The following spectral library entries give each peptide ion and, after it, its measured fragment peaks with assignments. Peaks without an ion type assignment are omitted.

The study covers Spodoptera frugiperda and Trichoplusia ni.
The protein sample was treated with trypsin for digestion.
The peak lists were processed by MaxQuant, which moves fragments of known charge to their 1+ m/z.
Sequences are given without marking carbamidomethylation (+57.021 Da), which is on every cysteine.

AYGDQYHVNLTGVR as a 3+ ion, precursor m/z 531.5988
136.076 43 imm(Y)
175.119 6 y1
207.113 44 a2
235.108 6 b2
244.093 2 DQ internal
301.114 8 GDQ internal
331.209 4 y3
432.258 7 y4
584.815 4 y10-H2O(2+)
593.826 3 y10(2+)
659.386 39 y6
670.841 2 y12-H2O(2+)
758.453 33 y7
895.512 50 y8
1058.578 20 y9
1169.611 12 y10-NH3
1301.666 10 y11
1341.657 9 y12-NH3
1358.683 100 y12
1521.746 18 y13
Conf.: confident, 99%

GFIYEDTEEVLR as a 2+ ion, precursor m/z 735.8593
120.081 7 imm(F)
136.076 8 imm(Y)
175.119 5 y1
177.103 15 a2
205.097 14 b2
233.165 2 FI-CO internal
249.160 6 IY-CO internal
261.160 1 FI internal
265.119 3 YE-CO internal
277.155 2 IY internal
288.203 3 y2
293.113 4 YE internal
318.182 11 b3
387.272 3 y3
408.141 1 YED internal
516.315 6 y4
645.358 4 y5
746.405 22 y6
843.428 1 y7-H2O
861.433 41 y7
972.464 8 y8-H2O
990.475 57 y8
1135.528 5 y9-H2O
1153.538 100 y9
1266.623 12 y10
Conf.: confident, 99%

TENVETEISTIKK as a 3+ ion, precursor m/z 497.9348
129.103 29 y1-H2O
130.086 9 y1-NH3
147.113 16 y1
186.124 61 NV-CO internal
201.124 10 IS internal
203.103 96 a2
213.086 15 b2-H2O
214.118 25 NV internal
229.119 9 VE internal
231.098 51 b2
275.208 27 y2
343.164 14 ENV internal
345.140 22 b3
388.293 14 y3
444.210 15 b4
489.340 19 y4
573.257 9 b5
576.373 100 y5
622.844 9 y11-NH3(2+)
656.292 18 b6-H2O
689.456 58 y6
785.333 13 b7-H2O
818.505 18 y7
919.549 69 y8
1030.577 38 y9-H2O
1048.588 96 y9
1261.695 19 y11
Conf.: confident, 99%

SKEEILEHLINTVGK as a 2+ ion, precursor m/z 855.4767
129.103 96 y1-H2O
147.112 15 y1
204.135 83 y2
216.134 52 b2
303.203 23 y3
345.177 18 b3
372.178 18 EEI internal
404.250 36 y4
474.220 41 b4
518.294 42 y5
559.309 16 a5
587.305 24 b5
631.379 23 y6
653.863 14 b11(2+)
695.369 19 b12-H2O(2+)
829.435 22 b7
846.969 20 prec-NH3(2+)
881.525 99 y8
966.494 19 b8
1010.555 77 y9
1079.571 48 b9
1123.659 100 y10
1192.651 68 b10
1236.734 56 y11
1306.695 20 b11
1407.744 15 b12
1494.818 50 y13
Conf.: confident, 99%